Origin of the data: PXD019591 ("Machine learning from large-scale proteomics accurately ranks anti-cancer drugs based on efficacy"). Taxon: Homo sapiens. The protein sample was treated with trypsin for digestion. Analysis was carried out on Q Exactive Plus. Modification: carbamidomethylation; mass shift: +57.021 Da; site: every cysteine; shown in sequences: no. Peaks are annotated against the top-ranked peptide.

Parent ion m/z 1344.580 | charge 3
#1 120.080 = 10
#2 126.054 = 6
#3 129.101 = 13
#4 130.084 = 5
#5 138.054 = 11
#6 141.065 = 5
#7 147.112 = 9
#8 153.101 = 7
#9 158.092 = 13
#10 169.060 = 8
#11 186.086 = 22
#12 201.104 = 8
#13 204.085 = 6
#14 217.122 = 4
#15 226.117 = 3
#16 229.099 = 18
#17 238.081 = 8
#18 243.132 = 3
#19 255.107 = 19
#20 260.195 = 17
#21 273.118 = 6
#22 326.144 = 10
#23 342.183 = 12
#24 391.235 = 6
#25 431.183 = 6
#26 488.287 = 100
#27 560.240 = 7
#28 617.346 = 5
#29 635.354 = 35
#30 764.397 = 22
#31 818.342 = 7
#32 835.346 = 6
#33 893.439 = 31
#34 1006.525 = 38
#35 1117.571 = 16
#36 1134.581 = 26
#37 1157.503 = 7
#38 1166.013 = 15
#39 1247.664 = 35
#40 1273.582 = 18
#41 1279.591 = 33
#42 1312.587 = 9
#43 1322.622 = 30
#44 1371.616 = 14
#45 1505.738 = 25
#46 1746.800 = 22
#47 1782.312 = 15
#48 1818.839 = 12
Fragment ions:
* 147.112 = y1+
* 260.195 = y2+
* 391.235 = y3+
* 488.287 = y4+
* 635.354 = y5+
* 764.397 = y6+
* 893.439 = y7+
* 1006.525 = y8+
* 1134.581 = y9+
* 1247.664 = y10+
* 1505.738 = y12+
* 186.086 = b2+
* 273.118 = b3+
* 431.183 = b5+
* 835.346 = b8+
* 129.101 = y1-H2O+
* 130.084 = y1-NH3+
* 1818.839 = y15-H3PO4+
* 1371.616 = y22-H3PO4++
* 169.060 = b2-NH3+
* 255.107 = b3-H2O+
* 326.144 = b4-H2O+
* 560.240 = b6-H2O+
* 158.092 = a2+
* 201.104 = PM-CO internal
* 229.099 = PM internal
* 243.132 = EL internal
* 342.183 = PML internal
* 120.080 = Imm-F
Call: NASASFQELEDKKELS[Phospho]EES[Phospho]EDEELQLEEFPMLK, 98%
Modified residues: phosphorylation on S16 and phosphorylation on S19 | Monoisotopic mass: 4030.7208 Da | Share of listed intensity explained: 70% | Cleavages seen: 15 of 32 | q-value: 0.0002 | Protein: DnaJ homolog subfamily C member 2 (DNAJC2, Q99543) | Protein's organism: Homo sapiens | Precursor neutral mass: 4030.718 Da | Stretches of unproven order: N1-A2, A4-S5, F6-E8, L9-D21